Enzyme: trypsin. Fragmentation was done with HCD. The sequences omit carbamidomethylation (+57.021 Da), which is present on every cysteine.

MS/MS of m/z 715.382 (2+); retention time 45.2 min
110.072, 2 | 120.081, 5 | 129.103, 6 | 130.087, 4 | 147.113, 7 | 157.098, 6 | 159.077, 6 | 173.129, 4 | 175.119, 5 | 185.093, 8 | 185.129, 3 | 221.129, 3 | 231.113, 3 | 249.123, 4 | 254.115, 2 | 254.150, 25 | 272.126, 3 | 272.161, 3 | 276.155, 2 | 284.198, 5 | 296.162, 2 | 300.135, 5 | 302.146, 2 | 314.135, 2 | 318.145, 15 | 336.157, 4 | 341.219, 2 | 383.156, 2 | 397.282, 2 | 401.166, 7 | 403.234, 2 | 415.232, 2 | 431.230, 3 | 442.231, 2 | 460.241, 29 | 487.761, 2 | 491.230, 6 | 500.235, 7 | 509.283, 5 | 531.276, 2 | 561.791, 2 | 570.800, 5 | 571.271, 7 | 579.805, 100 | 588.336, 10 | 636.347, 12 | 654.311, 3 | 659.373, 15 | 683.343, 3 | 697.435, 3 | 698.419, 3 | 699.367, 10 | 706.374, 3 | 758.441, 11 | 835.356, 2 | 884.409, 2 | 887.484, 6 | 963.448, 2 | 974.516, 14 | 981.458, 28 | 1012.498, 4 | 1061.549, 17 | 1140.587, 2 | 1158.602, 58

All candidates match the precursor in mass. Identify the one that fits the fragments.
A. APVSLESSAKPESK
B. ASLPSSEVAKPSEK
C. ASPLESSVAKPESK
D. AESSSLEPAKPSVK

ASLPSSEVAKPSEK, candidate B.

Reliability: confident, 99%
Annotation: 129.10 = y1-18, 130.09 = y1-17, 147.11 = y1, 157.10 = internal PS-28, 159.08 = b2, 185.09 = internal PS, 254.12 = internal PSS-18, 254.15 = b3-18, 272.13 = internal PSS, 272.16 = b3, 276.16 = y2, 314.14 = internal PSE, 401.17 = internal PSSE, 442.23 = y4-18, 460.24 = y4, 487.76 = y9^2, 500.24 = internal PSSEV, 531.28 = y10^2, 570.80 = y11-18^2, 571.27 = internal PSSEVA, 579.81 = y11^2, 588.34 = y5, 636.35 = y12^2, 654.31 = b7-18, 659.37 = y6, 706.37 = precursor-18^2, 758.44 = y7, 887.48 = y8, 974.52 = y9, 1061.55 = y10, 1140.59 = y11-18, 1158.60 = y11